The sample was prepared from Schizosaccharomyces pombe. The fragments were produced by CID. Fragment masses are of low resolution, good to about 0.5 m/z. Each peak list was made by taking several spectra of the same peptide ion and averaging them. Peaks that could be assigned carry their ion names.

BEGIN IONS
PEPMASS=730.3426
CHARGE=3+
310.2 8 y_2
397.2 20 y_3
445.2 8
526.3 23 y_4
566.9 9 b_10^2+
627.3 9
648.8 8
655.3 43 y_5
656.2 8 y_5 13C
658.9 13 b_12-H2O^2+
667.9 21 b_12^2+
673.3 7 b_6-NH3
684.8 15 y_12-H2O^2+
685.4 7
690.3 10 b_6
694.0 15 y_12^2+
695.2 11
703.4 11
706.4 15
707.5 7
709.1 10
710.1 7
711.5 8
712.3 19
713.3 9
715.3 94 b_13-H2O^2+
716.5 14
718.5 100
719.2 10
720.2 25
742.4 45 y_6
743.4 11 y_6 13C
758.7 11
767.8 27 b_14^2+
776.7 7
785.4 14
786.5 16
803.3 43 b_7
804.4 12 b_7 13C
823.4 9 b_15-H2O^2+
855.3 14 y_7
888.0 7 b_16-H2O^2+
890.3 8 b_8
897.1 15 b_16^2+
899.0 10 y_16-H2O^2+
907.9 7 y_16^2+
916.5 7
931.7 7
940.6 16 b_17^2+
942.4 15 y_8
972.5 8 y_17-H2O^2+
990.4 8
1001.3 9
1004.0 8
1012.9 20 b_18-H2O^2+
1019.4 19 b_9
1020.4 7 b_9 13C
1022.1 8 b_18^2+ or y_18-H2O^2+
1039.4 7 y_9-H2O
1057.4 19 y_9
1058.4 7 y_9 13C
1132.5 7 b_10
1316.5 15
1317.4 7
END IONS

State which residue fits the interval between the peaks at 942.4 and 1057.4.
The interval measures 115.0 and matches aspartate (D), residue mass 115.0.

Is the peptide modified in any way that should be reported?
No, there is none to report.

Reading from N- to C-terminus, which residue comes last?
Lysine (K).

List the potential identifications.
#1 QVFDEAISELDSLSEESYK | confident, 99%

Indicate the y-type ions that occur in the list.
y2, y3, y4, y5, y6, y7, y8, y9, y12 and y16.

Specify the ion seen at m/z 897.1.
The signal at m/z 897.1 corresponds to b_16^2+, namely the first 16 residues (QVFDEAISELDSLSEE), charge 2+.